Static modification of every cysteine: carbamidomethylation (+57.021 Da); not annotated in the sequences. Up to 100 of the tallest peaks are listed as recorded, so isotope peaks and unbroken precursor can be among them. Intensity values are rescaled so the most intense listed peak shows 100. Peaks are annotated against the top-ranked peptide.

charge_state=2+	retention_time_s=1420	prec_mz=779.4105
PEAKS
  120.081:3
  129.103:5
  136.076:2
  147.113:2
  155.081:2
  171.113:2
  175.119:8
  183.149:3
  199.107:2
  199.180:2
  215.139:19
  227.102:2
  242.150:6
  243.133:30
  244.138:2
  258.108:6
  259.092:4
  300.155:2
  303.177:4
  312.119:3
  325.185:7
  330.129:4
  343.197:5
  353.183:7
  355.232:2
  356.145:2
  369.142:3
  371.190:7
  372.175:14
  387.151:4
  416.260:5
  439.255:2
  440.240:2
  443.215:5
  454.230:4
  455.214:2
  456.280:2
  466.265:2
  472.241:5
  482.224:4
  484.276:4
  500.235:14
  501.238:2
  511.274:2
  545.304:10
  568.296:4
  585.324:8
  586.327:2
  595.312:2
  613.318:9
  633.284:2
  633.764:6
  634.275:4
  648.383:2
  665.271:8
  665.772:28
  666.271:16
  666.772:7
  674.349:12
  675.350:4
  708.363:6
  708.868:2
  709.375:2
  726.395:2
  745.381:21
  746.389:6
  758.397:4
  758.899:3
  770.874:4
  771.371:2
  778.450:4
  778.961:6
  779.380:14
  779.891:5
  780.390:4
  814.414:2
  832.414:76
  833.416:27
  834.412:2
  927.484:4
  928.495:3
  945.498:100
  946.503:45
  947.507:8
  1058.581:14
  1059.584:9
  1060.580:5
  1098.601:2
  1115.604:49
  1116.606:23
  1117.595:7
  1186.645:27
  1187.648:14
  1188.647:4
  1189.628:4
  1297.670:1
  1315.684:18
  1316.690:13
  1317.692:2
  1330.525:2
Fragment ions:
- y8+, 945.498
- y7+, 832.414
- y10+, 1115.604
- y8+ isotope, 946.503
- b2+, 243.133
- y11+, 1186.645
- y7+ isotope, 833.416
- y10+ isotope, 1116.606
- y6+, 745.381
- a2+, 215.139
- y12+, 1315.684
- y9+, 1058.581
- y11+ isotope, 1187.648
- b5+, 500.235
- b3+, 372.175
- y12+ isotope, 1316.690
- y5+, 674.349
- y4+, 545.304
- y9+ isotope, 1059.584
- b6+, 613.318
- y8+ 2nd isotope, 947.507
- a6+, 585.324
- y1+, 175.119
- int(ELQ-H2O), 353.183
- int(ELQ), 371.190
- y6+ isotope, 746.389
- int(EAG), 258.108
- int(LQ), 242.150
- y3+, 416.260
- a5+, 472.241
- y9+ 2nd isotope, 1060.580
- b4+, 443.215
- int(Q(deam)EA), 330.129
- y5+ isotope, 675.350
- int(Q(deam)EAG), 387.151
- int(Q(deam)E), 259.092
- y8-H2O+, 927.484
- y2+, 303.177
- b5-H2O+, 482.224
- y11+ 2nd isotope, 1188.647
- int(Q(deam)EA-H2O), 312.119
- y8-H2O+ isotope, 928.495
- b2+ isotope, 244.138
- y7+ 2nd isotope, 834.412
- y12+ 2nd isotope, 1317.692
- b5+ isotope, 501.238
- b6-H2O+, 595.312
- a6+ isotope, 586.327
- int(GI), 171.113
- b7+, 726.395
- int(AGIL), 355.232
- y12-H2O+, 1297.670
Best candidate: LQ(deam)EAGILSAEELQR
Estimated confidence: confident, 99%
PTMs: deamidation on Q2; Elemental formula: C66H112N18O25; Matched intensity: 77%; Backbone bonds with an ion: 12 of 13; Protein's organism: Homo sapiens; Measured neutral mass: 1556.806 Da; Residues the ladder does not order: L1-Q2

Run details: The material is from Homo sapiens. Method-development study that tests isoelectric focusing of peptides on immobilized pH gradient (IPG) strips as a first fractionation dimension for deep shotgun proteomics of HEK293 cells. Different strip types, strip cutting schemes (e.g. 6 versus 24 pieces), peptide loads (25 µg, 250 µg, 1 mg) and elution steps were compared, with unfractionated digests as reference. Sample details: run type: fraction series; strain: HEK293; material: cells; fraction: 06. Proteolytic enzyme: trypsin. Fragment ions were generated by HCD.